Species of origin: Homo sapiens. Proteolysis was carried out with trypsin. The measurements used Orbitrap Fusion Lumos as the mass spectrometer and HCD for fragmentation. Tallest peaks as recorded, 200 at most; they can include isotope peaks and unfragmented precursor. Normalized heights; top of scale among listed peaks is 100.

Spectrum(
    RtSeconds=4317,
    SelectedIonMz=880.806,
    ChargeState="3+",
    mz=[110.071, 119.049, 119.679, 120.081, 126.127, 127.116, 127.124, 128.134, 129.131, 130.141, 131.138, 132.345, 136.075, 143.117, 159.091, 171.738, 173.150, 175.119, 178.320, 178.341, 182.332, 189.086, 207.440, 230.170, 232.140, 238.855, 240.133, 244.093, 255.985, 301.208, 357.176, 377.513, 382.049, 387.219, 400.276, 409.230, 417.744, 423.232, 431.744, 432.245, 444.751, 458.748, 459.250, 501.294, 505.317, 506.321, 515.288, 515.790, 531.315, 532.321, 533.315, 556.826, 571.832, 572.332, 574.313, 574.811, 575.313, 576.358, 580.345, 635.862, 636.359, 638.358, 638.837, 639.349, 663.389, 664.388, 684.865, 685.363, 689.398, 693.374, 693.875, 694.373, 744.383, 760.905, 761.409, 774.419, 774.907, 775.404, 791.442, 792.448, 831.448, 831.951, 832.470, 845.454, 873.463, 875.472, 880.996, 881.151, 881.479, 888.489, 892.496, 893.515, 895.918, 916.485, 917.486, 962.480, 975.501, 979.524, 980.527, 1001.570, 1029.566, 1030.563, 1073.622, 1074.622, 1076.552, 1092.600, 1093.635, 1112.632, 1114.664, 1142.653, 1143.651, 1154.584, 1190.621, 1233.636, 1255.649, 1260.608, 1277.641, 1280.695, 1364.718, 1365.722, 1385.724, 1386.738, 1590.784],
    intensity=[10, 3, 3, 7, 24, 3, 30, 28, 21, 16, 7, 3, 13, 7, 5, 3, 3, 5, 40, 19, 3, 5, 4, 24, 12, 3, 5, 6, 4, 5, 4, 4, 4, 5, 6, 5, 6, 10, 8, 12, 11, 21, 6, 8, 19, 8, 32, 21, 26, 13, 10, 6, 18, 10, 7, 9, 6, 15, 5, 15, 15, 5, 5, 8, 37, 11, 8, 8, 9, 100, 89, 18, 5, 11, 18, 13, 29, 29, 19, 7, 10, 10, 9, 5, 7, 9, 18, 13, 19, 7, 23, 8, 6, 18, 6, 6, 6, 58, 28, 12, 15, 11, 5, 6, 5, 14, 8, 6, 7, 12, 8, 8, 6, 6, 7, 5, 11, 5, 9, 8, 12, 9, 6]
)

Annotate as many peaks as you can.
  505.32 y(2)
  576.36 y(3)
  663.39 y(4)
  791.44 y(5)
  892.50 y(6)
  979.52 y(7)
  1092.60 y(8)
  845.45 b(5)
  423.23 b(5)^2
  916.49 b(6)
  458.75 b(6)^2
  1029.57 b(7)
  515.29 b(7)^2
  1142.65 b(8)
  571.83 b(8)^2
  635.86 b(9)^2
  1385.72 b(10)
  693.37 b(10)^2
  774.91 b(11)^2
  831.45 b(12)^2
  774.42 y(5)-17
  387.22 y(5)-18^2
  875.47 y(6)-17
  684.87 b(10)-17^2
  888.49 a(6)
  1001.57 a(7)
  1114.66 a(8)
  189.09 int ST
  244.09 int QD
  357.18 int LQD
  136.08 Y immonium
  230.17 intact tag
  126.13 reporter
  127.12 reporter
  128.13 reporter
  129.13 reporter
  130.14 reporter
  131.14 reporter
  459.25 b(6)^2 iso1
  506.32 y(2) iso1
  515.79 b(7)^2 iso1
  572.33 b(8)^2 iso1
  636.36 b(9)^2 iso1
  664.39 y(4) iso1
  685.36 b(10)-17^2 iso1
  693.88 b(10)^2 iso1
  694.37 b(10)^2 iso2
  775.40 b(11)^2 iso1
  792.45 y(5) iso1
  831.95 b(12)^2 iso1
  917.49 b(6) iso1
  980.53 y(7) iso1
  1030.56 b(7) iso1
  1143.65 b(8) iso1
  1386.74 b(10) iso1

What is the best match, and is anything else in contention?
[TMT6plex]-RMEAQALLQDYISTQSAK[TMT6plex]E [firm, 99%]